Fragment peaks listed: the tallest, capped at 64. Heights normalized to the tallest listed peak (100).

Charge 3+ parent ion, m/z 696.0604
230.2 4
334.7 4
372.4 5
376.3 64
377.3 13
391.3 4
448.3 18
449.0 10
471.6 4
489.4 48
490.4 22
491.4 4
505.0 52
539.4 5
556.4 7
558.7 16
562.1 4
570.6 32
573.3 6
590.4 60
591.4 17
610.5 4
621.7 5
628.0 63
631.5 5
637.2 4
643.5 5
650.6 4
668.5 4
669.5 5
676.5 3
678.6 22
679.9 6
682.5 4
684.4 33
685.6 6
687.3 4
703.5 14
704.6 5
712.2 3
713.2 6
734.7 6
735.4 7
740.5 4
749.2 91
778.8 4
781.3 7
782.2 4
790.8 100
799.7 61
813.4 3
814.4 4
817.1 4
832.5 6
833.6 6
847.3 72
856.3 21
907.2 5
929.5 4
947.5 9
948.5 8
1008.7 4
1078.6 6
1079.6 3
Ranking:
- (tmt)-TAHEINLMDELTLK(tmt) (99%)
Mass error: +2.3 ppm
Intensity explained: 58%
Cleavages seen: 10 of 13
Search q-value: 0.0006
From protein: DEAD-box ATP-dependent RNA helicase 6 (PAPYR_4172, A0ABQ8UKN7)
Protein positions: 292-305
Observed mass: 2085.159 Da
Stretches of unproven order: T1-H3, I5-N6
Peak annotations:
334.7 → b4^2
376.3 → y1
377.3 → y1 isotope
448.3 → b6^2
489.4 → y2
505.0 → b7^2
539.4 → b3
570.6 → b8^2
590.4 → y3
591.4 → y3 isotope
628.0 → b9^2
668.5 → b4
703.5 → y4
704.6 → y4 isotope
749.2 → b11^2
799.7 → b12^2
832.5 → y5
856.3 → b13^2
947.5 → y6
1008.7 → b7
1078.6 → y7
1079.6 → y7 isotope

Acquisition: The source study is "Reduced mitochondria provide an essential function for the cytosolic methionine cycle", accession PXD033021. Sample: Paratrimastix pyriformis. The sample: material: cells; tmt channels: differential centrifugation subcellular fractions (LOPIT). The protease here was trypsin. Precursors were fragmented using CID; instrument: Orbitrap Fusion. Low-resolution MS/MS; allow 0.5 m/z on fragment masses.